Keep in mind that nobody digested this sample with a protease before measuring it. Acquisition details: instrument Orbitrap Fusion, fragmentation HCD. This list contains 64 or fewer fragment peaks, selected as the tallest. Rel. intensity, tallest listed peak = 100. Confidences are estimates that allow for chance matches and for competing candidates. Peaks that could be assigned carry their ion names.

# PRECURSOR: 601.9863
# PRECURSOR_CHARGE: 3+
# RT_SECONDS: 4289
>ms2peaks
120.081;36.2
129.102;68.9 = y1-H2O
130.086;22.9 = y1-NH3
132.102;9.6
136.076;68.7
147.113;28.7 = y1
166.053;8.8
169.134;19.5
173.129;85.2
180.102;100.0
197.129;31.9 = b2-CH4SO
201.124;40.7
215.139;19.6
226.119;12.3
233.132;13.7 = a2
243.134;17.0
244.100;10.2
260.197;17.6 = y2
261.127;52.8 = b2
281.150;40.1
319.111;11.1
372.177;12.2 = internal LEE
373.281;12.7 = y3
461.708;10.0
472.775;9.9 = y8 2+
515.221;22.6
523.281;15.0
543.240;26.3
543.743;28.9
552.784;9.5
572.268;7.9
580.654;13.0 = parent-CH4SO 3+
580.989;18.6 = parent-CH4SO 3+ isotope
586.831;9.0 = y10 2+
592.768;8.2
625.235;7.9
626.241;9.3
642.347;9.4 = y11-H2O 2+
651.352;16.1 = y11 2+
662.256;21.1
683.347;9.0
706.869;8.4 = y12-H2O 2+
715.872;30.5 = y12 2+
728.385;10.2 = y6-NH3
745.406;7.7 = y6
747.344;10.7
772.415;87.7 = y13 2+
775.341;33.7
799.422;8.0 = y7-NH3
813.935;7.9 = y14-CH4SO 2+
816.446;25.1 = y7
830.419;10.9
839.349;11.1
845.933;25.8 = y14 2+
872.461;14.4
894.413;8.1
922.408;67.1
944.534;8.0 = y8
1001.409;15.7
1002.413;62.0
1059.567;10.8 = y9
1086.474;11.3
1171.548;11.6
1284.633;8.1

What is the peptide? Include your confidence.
{"LM(+15.99)LEELDKAQEDILK": "confident"}

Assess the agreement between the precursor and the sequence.
Error in ppm: +1.9 (calculated m/z 601.9851).

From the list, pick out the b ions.
b2.

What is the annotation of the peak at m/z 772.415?
That peak, m/z 772.415, is y13 2+: the last 13 residues (LEELDKAQEDILK), charge 2+.

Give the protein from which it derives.
Band 4.1-like protein 2 (EPB41L2, O43491), residues 629 to 643.